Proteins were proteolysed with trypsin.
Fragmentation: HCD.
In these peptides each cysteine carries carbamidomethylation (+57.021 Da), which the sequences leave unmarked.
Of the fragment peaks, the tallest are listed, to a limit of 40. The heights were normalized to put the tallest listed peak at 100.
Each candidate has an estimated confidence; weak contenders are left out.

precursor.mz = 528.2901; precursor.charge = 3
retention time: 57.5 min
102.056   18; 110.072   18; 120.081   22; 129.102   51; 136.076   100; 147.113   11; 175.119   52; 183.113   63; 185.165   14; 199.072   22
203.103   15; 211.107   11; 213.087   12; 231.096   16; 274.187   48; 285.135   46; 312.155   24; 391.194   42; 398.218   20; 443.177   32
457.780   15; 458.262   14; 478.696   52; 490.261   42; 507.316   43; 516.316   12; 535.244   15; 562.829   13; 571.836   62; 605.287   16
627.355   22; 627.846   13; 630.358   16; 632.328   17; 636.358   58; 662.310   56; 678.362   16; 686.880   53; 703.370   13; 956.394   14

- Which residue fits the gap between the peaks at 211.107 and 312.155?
  Delta = 101.048; match: threonine (T) (residue mass 101.048).

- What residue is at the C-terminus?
  R (arginine).

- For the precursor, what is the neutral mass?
  From (m/z − 1.00728) × 3 we get 1581.848 Da.

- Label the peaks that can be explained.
  102.056 Imm-E, 175.119 y1, 183.113 a2, 203.103 internal TE-CO, 211.107 b2, 213.087 internal TE-H2O, 231.096 internal TE, 274.187 y2, 312.155 b3, 457.780 y7++, 507.316 y8++, 516.316 y4, 562.829 y9-H2O++, 571.836 y9++, 627.355 y10-H2O++, 627.846 y10-NH3++, 630.358 y5, 636.358 y10++, 678.362 y11-NH3++, 686.880 y11++

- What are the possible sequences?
  [-17.0265]-QVTEEVRKNIEVR, firm, 99%

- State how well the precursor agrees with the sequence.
  A theoretical m/z of 528.2898 puts the error at +0.6 ppm.

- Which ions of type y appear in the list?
  y1, y2, y4, y5, y7, y8, y9, y10 and y11.